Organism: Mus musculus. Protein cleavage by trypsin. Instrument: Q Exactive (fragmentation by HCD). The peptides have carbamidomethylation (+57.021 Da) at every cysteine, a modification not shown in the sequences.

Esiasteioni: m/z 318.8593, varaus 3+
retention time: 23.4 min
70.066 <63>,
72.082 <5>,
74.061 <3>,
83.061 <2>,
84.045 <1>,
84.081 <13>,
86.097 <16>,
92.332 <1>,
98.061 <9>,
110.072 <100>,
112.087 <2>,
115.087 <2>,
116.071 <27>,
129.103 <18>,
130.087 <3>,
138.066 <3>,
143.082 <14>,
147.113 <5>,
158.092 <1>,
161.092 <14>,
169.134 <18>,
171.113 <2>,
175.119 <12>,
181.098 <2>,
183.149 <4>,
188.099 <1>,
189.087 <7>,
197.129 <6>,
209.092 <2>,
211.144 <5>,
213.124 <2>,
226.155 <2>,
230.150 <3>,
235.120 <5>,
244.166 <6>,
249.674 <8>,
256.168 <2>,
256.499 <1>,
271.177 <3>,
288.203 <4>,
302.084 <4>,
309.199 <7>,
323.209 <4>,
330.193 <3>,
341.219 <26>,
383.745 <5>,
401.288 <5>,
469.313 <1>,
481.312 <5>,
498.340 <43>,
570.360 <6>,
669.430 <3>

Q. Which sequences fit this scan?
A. STPVTKPPK (0.99)

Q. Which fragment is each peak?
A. 147.113 -> y1+, 74.061 -> y1++, 244.166 -> y2+, 341.219 -> y3+, 171.113 -> y3++, 469.313 -> y4+, 570.360 -> y5+, 669.430 -> y6+, 383.745 -> y7++, 256.168 -> y7+++, 189.087 -> b2+, 129.103 -> y1-H2O+, 130.087 -> y1-NH3+, 226.155 -> y2-H2O+, 323.209 -> y3-H2O+, 161.092 -> a2+, 70.066 -> imm. P, 72.082 -> imm. V, 84.081 -> imm. K-NH3